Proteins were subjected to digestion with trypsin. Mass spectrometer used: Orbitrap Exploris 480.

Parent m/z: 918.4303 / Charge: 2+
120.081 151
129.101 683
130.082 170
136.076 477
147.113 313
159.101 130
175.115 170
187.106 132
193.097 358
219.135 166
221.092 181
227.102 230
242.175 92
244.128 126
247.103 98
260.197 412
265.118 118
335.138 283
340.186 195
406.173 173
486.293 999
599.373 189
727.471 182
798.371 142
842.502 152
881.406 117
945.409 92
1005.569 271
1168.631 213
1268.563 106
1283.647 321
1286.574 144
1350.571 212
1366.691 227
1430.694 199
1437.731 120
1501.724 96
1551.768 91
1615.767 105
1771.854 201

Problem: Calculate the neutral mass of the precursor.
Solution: Computed: 1834.846 Da. Method: (m/z − 1.00728) × 2.

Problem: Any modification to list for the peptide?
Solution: Yes. Mods: oxidation on M5.

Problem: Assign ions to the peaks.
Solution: 147.113: y1 +K | 260.197: y2 +L | 486.293: y4 +PE | 599.373: y5 +L | 727.471: y6 +K | 842.502: y7 +D | 1005.569: y8 +Y | 1168.631: y9 +Y | 1283.647: y10 +D | 1430.694: y11 +M[+15.9949] | 1501.724: y12 +A | 1615.767: y13 +N | 221.092: b2 +GY | 335.138: b3 +N | 406.173: b4 +A | 1350.571: b11 | 129.101: y1-18 | 1366.691: y11-64 | 1437.731: y12-64 | 1551.768: y13-64 | 881.406: y14-17^2+ | 1286.574: b11-64 | 193.097: a2 | 227.102: internal PE | 244.128: internal DK | 340.186: internal LPE | 136.076: immonium Y

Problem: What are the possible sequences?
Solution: GYNAM[+15.9949]DYYDKLPELK [confident]

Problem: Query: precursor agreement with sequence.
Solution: From the calculated m/z, 918.4297, an error of +0.7 ppm follows.

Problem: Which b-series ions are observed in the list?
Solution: b2, b3, b4 and b11.